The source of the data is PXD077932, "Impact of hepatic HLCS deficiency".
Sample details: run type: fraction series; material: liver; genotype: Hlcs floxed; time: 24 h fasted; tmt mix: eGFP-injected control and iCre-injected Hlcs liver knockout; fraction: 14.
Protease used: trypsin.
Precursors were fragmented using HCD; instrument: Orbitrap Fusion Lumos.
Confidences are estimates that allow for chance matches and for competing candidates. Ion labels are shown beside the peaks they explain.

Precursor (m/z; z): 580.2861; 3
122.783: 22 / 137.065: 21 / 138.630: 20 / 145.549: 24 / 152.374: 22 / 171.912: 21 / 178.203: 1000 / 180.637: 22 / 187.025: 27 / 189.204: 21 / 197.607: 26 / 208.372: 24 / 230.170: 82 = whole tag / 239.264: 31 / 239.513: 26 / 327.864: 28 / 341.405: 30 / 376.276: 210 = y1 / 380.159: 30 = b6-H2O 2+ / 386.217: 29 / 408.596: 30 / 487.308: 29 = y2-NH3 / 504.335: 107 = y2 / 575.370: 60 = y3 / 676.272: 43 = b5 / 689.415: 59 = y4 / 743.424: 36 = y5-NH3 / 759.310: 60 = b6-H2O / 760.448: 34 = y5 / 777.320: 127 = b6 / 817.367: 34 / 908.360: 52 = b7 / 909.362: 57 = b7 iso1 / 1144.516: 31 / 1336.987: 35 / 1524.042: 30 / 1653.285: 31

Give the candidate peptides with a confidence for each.
REM[Oxidation]DQTMAANAQK[TMT6plex] (confident, 99%)